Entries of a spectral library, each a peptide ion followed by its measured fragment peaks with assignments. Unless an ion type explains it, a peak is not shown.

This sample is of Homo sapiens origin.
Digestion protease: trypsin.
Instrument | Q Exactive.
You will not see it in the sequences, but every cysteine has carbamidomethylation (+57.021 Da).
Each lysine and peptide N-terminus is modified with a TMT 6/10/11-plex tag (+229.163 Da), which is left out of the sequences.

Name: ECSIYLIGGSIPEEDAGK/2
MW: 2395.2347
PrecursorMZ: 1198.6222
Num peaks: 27
227.103 8 int PE
230.170 65 tag ion
359.213 32 b1
376.276 19 y1
433.297 29 y2
471.171 15 int PEED
491.251 9 a2
504.334 49 y3
519.243 37 b2
578.280 38 a3
588.265 11 b3-H2O
606.275 79 b3
619.363 20 y4
691.364 45 a4
701.348 10 b4-H2O
719.359 87 b4
748.402 10 y5
854.430 33 a5
864.414 7 b5-H2O
882.424 100 b5
956.485 10 y7-H2O
974.499 92 y7
995.507 74 b6
1108.592 25 b7
1222.632 9 b9
1288.664 20 y11
1291.661 11 b10-H2O
Confidence: confident

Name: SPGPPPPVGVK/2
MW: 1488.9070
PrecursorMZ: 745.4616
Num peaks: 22
155.082 21 int PG
195.113 6 int PP
230.170 100 tag ion
252.134 10 int PGP
289.207 21 a1
317.202 39 b1
349.187 13 int PGPP
376.276 29 y1
443.283 5 a3
461.800 10 y7^2
471.276 31 b3
475.344 6 y2
532.366 23 y3
568.330 8 b4
631.434 5 y4
728.486 31 y5
825.540 67 y6
922.592 33 y7
1015.580 4 b9
1019.645 14 y8
1076.663 5 y9
1173.722 8 y10
Confidence: confident